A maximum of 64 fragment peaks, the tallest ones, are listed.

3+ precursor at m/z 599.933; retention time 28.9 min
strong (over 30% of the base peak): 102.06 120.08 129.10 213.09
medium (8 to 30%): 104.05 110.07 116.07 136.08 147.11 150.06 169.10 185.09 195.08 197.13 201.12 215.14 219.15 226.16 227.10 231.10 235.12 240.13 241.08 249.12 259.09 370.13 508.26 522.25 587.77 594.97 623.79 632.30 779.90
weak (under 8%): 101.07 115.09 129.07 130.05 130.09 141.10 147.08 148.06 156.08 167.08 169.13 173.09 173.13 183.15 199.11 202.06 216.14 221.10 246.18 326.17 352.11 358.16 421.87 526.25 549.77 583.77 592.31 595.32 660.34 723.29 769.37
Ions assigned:
ion	m/z
y2+	221.10
y3+	358.16
y6+	723.29
y9++	526.25
y10++	583.77
y11++	632.30
b2+	259.09
y11-NH3++	623.79
b2-H2O+	241.08
b3-H2O+	370.13
a1+	102.06
a2+	231.10
internal-PDL	326.17
immonium M	104.05
immonium H	110.07
immonium F	120.08
Peptide call: EEEFPDLSKHNNHMA (99%)
Chemical formula: C76H112N22O27S
Intensity explained: 34%
Backbone bonds with an ion: 7 of 14
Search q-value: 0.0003
Protein: creatine kinase (C7ASM1)
Location: 17-31

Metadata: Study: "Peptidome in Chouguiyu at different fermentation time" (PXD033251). The sample originates from Siniperca chuatsi. Experimental condition: material: fermented fish (Chouguiyu); treatment: spontaneous fermentation; time: 8 days fermentation; extract: peptide extract (0.01 M HCl, ethanol deproteinised). The peptides were measured without protease digestion. MS/MS on Q Exactive HF, fragmentation by HCD.